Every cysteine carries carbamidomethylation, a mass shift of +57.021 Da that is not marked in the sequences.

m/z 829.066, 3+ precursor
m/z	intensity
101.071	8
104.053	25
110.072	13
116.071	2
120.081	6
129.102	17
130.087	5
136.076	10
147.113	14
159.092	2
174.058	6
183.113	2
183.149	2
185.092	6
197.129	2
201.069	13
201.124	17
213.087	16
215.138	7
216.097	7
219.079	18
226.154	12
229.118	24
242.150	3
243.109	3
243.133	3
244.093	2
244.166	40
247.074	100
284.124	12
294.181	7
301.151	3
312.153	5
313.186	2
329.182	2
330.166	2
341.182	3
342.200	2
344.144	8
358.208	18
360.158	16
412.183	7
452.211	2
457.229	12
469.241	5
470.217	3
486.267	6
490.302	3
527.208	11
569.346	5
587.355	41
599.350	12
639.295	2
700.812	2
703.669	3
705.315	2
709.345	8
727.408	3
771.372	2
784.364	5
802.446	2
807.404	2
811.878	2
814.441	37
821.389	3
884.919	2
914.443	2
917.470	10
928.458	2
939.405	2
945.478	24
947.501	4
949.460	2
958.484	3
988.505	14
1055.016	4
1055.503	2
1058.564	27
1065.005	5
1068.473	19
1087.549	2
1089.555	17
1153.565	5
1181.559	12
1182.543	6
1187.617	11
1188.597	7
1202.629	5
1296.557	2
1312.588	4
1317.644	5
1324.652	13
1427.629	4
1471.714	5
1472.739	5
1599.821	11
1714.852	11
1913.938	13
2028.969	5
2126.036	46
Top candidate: MDLPDAQDKFHELMSQLQNPK
Match probability: 99%
Modified residues: none | Chemical formula: C107H169N29O35S2 | Bonds covered: 17 of 20 | From protein: GTP-binding protein 10 (GTPBP10, A4D1E9) | Protein positions: 280-300 | Order not shown by the fragments: M1-D2, A6-Q7, K9-F10
Peaks accounted for: 247.074 b2, 2126.036 y18, 244.166 y2, 814.441 y7, 1058.564 y9, 104.053 imm M, 229.118 int DL, 945.478 y8, 219.079 a2, 358.208 y3, 129.102 y1-H2O, 201.124 int DL-CO, 360.158 b3, 213.087 int PD, 147.113 y1, 1913.938 y16, 110.072 imm H, 1324.652 y11, 284.124 int PDA, 599.350 y5, 226.154 y2-H2O, 1599.821 y13, 1714.852 y14, 527.208 int PDAQD, 1187.617 y10, 101.071 imm Q, 709.345 y18 3+, 215.138 int EL-CO, 216.097 int SQ, 412.183 int PDAQ, 120.081 imm F, 185.092 int PD-CO, 486.267 y4, 469.241 y4-NH3, 130.087 y1-NH3, 2028.969 y17, 1055.016 y18-NH3 2+, 1427.629 b12, 341.182 y3-NH3, 242.150 int QL, 243.133 int EL, 727.408 y6, 243.109 int QN, 329.182 int SQL, 705.315 b12-H2O 2+, 928.458 y8-NH3, 244.093 int QD

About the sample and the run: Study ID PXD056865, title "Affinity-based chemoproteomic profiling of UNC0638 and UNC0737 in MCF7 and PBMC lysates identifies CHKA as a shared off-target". Organism(s): Homo sapiens. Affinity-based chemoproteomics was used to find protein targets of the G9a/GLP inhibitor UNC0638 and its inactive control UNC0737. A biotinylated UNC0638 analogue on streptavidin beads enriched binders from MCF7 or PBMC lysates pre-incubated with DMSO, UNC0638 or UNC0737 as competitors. The sample was digested using trypsin. MS/MS acquired on Q Exactive. Fragment m/z values are singly charged equivalents where a charge could be assigned, and as recorded otherwise.